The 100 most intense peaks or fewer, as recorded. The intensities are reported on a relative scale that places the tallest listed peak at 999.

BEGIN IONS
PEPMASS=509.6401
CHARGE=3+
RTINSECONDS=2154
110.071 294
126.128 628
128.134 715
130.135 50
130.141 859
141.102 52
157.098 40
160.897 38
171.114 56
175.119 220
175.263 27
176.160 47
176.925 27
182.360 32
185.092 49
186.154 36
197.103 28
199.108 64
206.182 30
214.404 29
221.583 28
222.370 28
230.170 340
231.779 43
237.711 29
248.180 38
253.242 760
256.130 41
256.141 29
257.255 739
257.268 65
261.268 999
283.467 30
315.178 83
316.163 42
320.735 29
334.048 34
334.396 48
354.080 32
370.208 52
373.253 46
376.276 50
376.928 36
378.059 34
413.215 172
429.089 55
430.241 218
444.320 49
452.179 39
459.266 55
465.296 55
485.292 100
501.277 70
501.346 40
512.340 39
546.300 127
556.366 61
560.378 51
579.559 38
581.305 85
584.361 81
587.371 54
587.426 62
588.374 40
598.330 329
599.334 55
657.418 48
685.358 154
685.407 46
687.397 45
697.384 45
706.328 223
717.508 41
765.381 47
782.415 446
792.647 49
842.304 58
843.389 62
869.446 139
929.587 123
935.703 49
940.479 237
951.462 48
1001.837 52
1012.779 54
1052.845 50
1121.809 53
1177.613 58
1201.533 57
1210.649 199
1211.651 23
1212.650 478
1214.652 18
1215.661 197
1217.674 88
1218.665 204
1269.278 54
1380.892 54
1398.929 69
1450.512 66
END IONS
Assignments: 175.119 y1+ +R, 430.241 y4+ +PTG, 501.277 y5+ +A, 598.330 y6+ +P, 685.358 y7+ +S, 782.415 y8+ +P, 869.446 y9+ +S, 940.479 y10+ +A, 587.426 b1+ +[TMT6plex]-K[TMT6plex], 373.253 b3++ +AS, 929.587 b5+ +PS, 465.296 b5++, 315.178 y3-H2O+, 316.163 y3-NH3+, 413.215 y4-NH3+, 581.305 y6-NH3+, 765.381 y8-NH3+, 320.735 b2-H2O++, 717.508 a3+, 256.130 ASP internal, 230.170 intact tag, 126.128 reporter ion, 128.134 reporter ion, 130.135 reporter ion, 130.141 reporter ion, 599.334 y6+ isotope
Match: [TMT6plex]-K[TMT6plex]ASPSPAPTGR
Conf.: 0.99
Also possible: n/a
Neutral mass: 1525.898 Da
Residues whose order the peaks leave open: P8-G10

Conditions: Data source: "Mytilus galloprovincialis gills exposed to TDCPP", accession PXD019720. Sample species: Mytilus galloprovincialis. The digestion used trypsin. Acquisition instrument: LTQ Orbitrap Elite.